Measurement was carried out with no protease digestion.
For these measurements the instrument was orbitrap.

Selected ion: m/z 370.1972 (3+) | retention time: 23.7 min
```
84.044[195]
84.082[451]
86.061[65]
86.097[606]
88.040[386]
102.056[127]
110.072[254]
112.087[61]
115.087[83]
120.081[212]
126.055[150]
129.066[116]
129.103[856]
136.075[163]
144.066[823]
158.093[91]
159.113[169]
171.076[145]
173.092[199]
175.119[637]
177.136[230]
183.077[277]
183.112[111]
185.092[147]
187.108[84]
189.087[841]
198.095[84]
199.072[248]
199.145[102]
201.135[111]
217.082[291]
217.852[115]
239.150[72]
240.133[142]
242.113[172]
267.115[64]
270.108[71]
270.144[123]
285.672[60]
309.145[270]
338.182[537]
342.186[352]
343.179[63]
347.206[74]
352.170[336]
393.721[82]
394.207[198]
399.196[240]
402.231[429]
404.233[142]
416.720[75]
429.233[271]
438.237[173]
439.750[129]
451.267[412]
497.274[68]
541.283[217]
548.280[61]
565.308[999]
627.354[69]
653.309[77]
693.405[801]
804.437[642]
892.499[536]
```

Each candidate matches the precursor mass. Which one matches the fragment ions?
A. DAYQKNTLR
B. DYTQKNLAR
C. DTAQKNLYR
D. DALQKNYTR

Answer: C

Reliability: very high
Labelled peaks: {"84.04": "immonium Q-NH3", "84.08": "immonium K-NH3", "86.10": "immonium L/I", "88.04": "a1", "112.09": "immonium R-NH3", "136.08": "immonium Y", "158.09": "y1-NH3", "173.09": "internal TA", "175.12": "y1", "189.09": "a2", "199.07": "b2-H2O", "217.08": "b2", "270.11": "b3-H2O", "338.18": "y2", "347.21": "y5^2", "438.24": "y7-NH3^2", "451.27": "y3", "497.27": "y8^2", "548.28": "y4-NH3", "565.31": "y4", "693.41": "y5", "804.44": "y6-NH3", "892.50": "y7"}